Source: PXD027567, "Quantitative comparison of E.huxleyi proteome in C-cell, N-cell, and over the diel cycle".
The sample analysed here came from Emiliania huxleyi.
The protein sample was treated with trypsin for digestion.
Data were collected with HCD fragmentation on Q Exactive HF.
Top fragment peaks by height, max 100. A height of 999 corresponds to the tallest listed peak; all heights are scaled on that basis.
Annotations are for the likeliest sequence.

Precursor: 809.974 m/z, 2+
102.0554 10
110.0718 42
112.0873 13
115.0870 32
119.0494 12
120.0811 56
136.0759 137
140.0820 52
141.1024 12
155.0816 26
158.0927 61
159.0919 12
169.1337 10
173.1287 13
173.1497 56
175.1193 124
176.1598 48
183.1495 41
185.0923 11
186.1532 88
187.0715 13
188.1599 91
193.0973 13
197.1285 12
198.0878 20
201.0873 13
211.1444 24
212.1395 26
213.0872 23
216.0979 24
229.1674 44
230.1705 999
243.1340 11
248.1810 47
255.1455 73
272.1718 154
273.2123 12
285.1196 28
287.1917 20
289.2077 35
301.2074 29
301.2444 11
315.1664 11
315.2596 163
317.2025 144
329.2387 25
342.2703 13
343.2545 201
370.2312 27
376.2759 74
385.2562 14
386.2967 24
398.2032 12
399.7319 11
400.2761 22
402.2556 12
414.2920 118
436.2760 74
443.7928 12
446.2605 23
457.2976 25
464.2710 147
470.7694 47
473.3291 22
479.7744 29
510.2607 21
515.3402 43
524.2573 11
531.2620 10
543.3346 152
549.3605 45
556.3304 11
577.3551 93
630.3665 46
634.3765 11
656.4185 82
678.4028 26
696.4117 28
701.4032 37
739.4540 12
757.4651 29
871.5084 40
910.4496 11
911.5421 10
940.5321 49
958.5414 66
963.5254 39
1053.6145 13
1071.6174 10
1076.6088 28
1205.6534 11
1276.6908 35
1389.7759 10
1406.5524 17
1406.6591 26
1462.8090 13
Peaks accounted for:
175.12,y1
272.17,y2
385.26,y3
963.53,y8
1076.61,y9
1205.65,y10
1276.69,y11
343.25,b1
414.29,b2
543.33,b3
656.42,b4
757.47,b5
871.51,b6
958.54,b7
1071.62,b8
158.09,y1-NH3
255.15,y2-NH3
739.45,b5-H2O
940.53,b7-H2O
1053.61,b8-H2O
315.26,a1
386.30,a2
515.34,a3
315.17,internal-NSI
102.06,immonium E
112.09,immonium R-NH3
136.08,immonium Y
230.17,tag ion
Candidate sequences:
1. (+229.16)-IAELTNSIYIPR | 99%
PTMs: a TMT 6/10/11-plex tag on the N-terminus; Elemental formula: C71[13C]4H124N17[15N]O21; Calculated mass: 1617.9293 Da; Share of listed intensity explained: 56%; Observed mass: 1617.933 Da